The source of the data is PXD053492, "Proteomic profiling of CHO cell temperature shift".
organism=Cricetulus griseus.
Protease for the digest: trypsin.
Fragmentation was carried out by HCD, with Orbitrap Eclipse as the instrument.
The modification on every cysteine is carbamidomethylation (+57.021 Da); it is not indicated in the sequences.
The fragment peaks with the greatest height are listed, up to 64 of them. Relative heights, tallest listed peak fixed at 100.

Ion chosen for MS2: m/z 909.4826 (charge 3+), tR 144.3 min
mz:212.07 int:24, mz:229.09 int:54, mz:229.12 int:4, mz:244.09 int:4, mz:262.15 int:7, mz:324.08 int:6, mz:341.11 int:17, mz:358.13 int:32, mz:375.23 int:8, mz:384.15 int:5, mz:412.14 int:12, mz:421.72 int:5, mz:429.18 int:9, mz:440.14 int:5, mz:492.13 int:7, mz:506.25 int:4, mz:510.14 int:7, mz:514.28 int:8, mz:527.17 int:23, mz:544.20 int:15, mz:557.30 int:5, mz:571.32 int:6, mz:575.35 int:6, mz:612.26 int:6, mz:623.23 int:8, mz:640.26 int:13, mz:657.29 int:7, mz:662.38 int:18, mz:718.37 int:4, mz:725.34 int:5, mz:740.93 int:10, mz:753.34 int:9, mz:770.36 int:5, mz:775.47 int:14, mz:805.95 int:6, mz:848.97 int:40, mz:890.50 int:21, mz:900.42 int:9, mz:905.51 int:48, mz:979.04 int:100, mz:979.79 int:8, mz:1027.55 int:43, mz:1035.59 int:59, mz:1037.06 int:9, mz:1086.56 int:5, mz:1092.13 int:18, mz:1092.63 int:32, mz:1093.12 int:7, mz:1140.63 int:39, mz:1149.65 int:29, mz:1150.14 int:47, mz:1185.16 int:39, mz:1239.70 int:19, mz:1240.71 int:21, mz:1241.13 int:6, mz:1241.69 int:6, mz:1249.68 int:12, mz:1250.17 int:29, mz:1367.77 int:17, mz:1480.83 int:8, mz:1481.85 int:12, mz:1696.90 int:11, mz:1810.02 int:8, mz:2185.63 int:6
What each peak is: 262.15 is y2 +SR; 375.23 is y3 +L; 575.35 is y5 +SL; 662.38 is y6 +S; 775.47 is y7 +I; 890.50 is y8 +D; 1027.55 is y9 +H; 514.28 is y9²⁺; 1140.63 is y10 +L; 1239.70 is y11 +V; 1367.77 is y12 +Q; 1480.83 is y13 +L; 740.93 is y13²⁺; 1696.90 is y15 +SE; 848.97 is y15²⁺; 1810.02 is y16 +L; 905.51 is y16²⁺; 979.04 is y17²⁺ +F; 1035.59 is y18²⁺ +L; 1092.13 is y19²⁺ +L; 1149.65 is y20²⁺ +D; 1185.16 is y21²⁺ +A; 1249.68 is y22²⁺ +E; 229.09 is b2 +NN; 358.13 is b3 +E; 429.18 is b4 +A; 544.20 is b5 +D; 657.29 is b6 +L; 770.36 is b7 +L; 212.07 is b2-NH3; 341.11 is b3-NH3; 412.14 is b4-NH3; 527.17 is b5-NH3; 640.26 is b6-NH3; 753.34 is b7-NH3; 900.42 is b8-NH3; 229.12 is internal-DL; 244.09 is internal-NE; 1092.63 is y19²⁺ M+1; 1240.71 is y11 M+1; 1250.17 is y22²⁺ M+1; 1481.85 is y13 M+1
Best match: NNEADLLFLSELQVLHDISSLLSR
ID confidence: 99%
Other contenders: nothing close
Elemental formula: C120H196N32O40 | Mass error: -1.0 ppm | Protein's organism: Cricetulus griseus | Observed mass: 2725.426 Da